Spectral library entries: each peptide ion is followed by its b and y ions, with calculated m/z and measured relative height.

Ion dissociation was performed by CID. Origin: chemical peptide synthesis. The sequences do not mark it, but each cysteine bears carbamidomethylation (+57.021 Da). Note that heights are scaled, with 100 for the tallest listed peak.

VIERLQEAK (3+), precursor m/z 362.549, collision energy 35
213.160	8	b2
218.150	4	y2
372.722	2	y6^2
434.748	2	b7^2
437.243	100	y7^2
470.267	2	b8^2
493.785	31	y8^2

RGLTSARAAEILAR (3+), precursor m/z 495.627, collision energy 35
175.119	21	y1
246.156	4	y2
301.187	3	y5^2
327.214	3	b3
359.240	11	y3
371.720	38	b7^2
372.224	10	y7^2
407.238	4	b8^2
428.262	8	b4
442.757	8	b9^2
450.275	4	y8^2
472.324	48	y4
485.793	28	y9^2
507.278	56	b10^2
515.294	8	b5
529.309	4	y10^2
563.820	45	b11^2
579.833	7	y11^2
586.331	11	b6
601.367	23	y5
620.362	83	b12^2
636.375	13	y12^2
655.881	100	b13^2
664.886	94	y13^2
672.404	24	y6
743.441	32	y7

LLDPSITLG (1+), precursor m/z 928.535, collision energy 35
342.202	1	b3
526.287	6	b5
587.340	27	y6
639.371	45	b6
702.367	11	y7
740.419	40	b7
853.503	100	b8

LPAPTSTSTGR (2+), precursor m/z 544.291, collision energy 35
211.144	17	b2
282.181	20	b3
333.188	2	y3
403.704	62	y8^2
420.220	5	y4
439.222	35	y9^2
480.282	2	b5
487.749	100	y10^2
521.268	9	y5
608.300	10	y6
709.348	8	y7
806.400	99	y8
877.437	40	y9
974.490	5	y10

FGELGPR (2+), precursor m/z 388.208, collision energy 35
175.119	2	y1
205.097	37	b2
272.172	13	y2
286.164	2	y5^2
329.193	100	y3
334.140	48	b3
442.277	64	y4
447.224	42	b4
504.245	6	b5
571.320	45	y5
628.341	37	y6

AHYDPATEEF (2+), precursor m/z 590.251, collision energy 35
166.086	3	y1
209.103	2	b2
295.129	17	y2
328.145	2	b6^2
372.167	3	b3
378.669	2	b7^2
424.171	15	y3
443.190	29	b8^2
487.194	32	b4
507.712	100	b9^2
525.219	19	y4
554.733	1	y9^2
655.283	42	b6
693.309	23	y6
756.331	48	b7
808.336	2	y7
885.374	74	b8
1014.416	88	b9

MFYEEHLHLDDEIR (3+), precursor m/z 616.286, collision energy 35
279.116	5	b2
288.203	4	y2
417.246	1	y3
442.180	2	b3
449.225	2	y7^2
505.767	2	y8^2
532.273	2	y4
544.237	4	b8^2
571.222	1	b4
574.296	5	y9^2
600.779	5	b9^2
638.818	5	y10^2
647.299	3	y5
658.292	2	b10^2
703.339	12	y11^2
715.806	1	b11^2
760.384	3	y6
780.327	10	b12^2
784.871	100	y12^2
837.324	1	b6
858.405	35	y13^2
897.442	2	y7

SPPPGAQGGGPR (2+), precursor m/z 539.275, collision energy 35
185.092	3	b2
282.145	2	b3
398.707	2	y9^2
447.233	100	y10^2
495.759	6	y11^2
796.406	9	y9
893.459	24	y10

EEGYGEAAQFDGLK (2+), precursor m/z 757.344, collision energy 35
259.092	3	b2
260.197	1	y2
316.114	3	b3
317.218	13	y3
389.708	2	y7^2
432.245	16	y4
479.177	6	b4
489.748	2	y9^2
518.259	21	y10^2
536.199	2	b5
579.314	51	y5
599.791	8	y11^2
628.301	29	y12^2
665.241	11	b6
692.823	3	y13^2
707.372	55	y6
736.278	8	b7
778.409	78	y7
807.316	8	b8
849.446	100	y8
935.374	9	b9
978.489	23	y9
1035.510	92	y10
1082.443	3	b10
1197.469	7	b11
1198.574	9	y11
1254.491	1	b12
1255.595	16	y12
1367.575	8	b13

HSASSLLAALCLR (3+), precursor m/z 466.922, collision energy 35
175.119	7	y1
235.603	1	b5^2
281.163	8	y4^2
288.203	8	y2
292.145	2	b6^2
316.681	12	y5^2
348.687	38	b7^2
352.200	29	y6^2
384.206	99	b8^2
408.742	14	y7^2
419.725	100	b9^2
448.234	70	y3
476.267	25	b10^2
556.282	13	b11^2
561.318	62	y4
583.283	20	b6
612.824	23	b12^2
632.355	44	y5
696.367	21	b7
703.392	22	y6
767.405	12	b8
816.476	2	y7
838.442	18	b9